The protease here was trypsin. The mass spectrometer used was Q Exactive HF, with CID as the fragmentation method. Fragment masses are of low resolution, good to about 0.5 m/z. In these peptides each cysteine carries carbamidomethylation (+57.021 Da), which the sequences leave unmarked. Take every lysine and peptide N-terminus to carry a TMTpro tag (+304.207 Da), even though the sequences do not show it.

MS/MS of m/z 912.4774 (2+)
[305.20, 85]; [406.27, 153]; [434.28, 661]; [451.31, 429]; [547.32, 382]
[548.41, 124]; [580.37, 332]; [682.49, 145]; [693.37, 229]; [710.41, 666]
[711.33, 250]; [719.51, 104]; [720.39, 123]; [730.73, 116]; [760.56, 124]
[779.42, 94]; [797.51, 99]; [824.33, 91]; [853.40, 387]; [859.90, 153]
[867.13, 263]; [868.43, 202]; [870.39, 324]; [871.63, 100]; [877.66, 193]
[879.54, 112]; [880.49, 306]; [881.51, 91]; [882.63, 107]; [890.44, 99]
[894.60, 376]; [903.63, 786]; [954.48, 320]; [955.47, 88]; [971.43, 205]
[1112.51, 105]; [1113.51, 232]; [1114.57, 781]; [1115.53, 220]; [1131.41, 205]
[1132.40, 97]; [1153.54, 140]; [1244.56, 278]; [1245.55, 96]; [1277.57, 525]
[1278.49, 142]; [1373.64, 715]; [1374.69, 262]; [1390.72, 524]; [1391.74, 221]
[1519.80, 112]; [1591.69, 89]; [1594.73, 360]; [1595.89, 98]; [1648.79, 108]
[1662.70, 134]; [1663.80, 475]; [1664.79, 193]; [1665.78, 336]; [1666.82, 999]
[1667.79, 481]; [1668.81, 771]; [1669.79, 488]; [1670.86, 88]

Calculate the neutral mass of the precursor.
That works out to 1822.940 Da: (m/z − 1.00728) × 2.

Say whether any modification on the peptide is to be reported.
Nope.

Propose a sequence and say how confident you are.
ELYCTCLEK
Estimated confidence: 99%

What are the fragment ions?
a1 = 406.27; b1 = 434.28; y1 = 451.31; b2 = 547.32; b2 isotope = 548.41; y2 = 580.37; a3 = 682.49; y3 = 693.37; b3 = 710.41; b3 isotope = 711.33; y4 = 853.40; b4 = 870.39; precursor-H2O 2+ = 903.63; y5 = 954.48; y5 isotope = 955.47; b5 = 971.43; b6-H2O = 1113.51; y6 = 1114.57; y6 isotope = 1115.53; b6 = 1131.41; b6 isotope = 1132.40; b7 = 1244.56; b7 isotope = 1245.55; y7 = 1277.57; y7 isotope = 1278.49; b8 = 1373.64; b8 isotope = 1374.69; y8 = 1390.72; y8 isotope = 1391.74

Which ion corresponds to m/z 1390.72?
m/z 1390.72 = y8; the last 8 residues (LYCTCLEK), charge 1+.

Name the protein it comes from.
Origin recognition complex subunit 3 (ORC3, Q9UBD5), residues 437 to 445.